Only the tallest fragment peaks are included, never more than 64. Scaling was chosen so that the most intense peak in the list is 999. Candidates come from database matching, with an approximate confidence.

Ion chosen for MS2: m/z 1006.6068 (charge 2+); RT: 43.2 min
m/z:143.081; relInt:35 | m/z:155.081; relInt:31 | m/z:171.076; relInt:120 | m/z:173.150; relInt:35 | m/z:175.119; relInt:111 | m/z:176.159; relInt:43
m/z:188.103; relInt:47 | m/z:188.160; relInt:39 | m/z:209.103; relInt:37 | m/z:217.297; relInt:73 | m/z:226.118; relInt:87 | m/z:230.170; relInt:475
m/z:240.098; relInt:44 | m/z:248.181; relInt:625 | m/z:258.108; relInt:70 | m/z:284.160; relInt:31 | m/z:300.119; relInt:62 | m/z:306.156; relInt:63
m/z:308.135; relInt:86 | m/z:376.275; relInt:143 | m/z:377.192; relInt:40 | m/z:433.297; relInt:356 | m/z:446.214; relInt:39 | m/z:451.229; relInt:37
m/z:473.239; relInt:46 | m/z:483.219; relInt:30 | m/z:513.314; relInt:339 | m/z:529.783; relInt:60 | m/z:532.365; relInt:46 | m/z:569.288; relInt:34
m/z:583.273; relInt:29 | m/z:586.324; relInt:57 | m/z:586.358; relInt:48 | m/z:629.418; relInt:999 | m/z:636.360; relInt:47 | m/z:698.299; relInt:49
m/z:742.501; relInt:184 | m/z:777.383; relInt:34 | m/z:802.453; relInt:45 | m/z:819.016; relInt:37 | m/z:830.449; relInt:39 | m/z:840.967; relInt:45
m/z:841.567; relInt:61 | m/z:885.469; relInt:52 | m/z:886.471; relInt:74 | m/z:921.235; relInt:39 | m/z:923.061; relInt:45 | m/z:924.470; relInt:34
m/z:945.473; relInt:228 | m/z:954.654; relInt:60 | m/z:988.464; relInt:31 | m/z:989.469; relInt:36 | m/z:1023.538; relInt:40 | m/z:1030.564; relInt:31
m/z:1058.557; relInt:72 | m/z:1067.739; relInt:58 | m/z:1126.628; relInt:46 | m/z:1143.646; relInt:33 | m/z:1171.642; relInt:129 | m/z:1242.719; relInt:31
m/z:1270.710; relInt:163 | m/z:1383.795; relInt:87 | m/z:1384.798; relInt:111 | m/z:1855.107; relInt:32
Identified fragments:
209.103: int(AH)
230.170: tag ion
376.275: y1
433.297: y2
473.239: b7^2
529.783: b8^2
532.365: y3
586.324: b9^2
629.418: y4
742.501: y5
802.453: a6
830.449: b6
841.567: y6
945.473: b7
954.654: y7
1030.564: a8
1058.557: b8
1067.739: y8
1143.646: a9
1171.642: b9
1242.719: a10
1270.710: b10
1383.795: b11
1384.798: b11 iso1
Rank 1: [+229.1629]-PAHASHDILVIPVGK[+229.1629]
ID confidence: 0.99
Not ruled out: -
PTMs: a TMT 6/10/11-plex tag on the N-terminus and a TMT 6/10/11-plex tag on K15
Calculated monoisotopic mass: 2011.1984 Da
Explained intensity: 56%
Bonds covered: 9 of 14
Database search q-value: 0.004

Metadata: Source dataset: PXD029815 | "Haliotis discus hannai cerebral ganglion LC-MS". The sample was sourced from Haliotis discus hannai. Experimental condition: run type: fraction series; material: cerebral ganglion; time of day: 00:00 (group D) and 12:00 (group L) mixed in TMT set. Digestion of the proteins employed trypsin. Mass spectrometer LTQ FT, fragmentation HCD.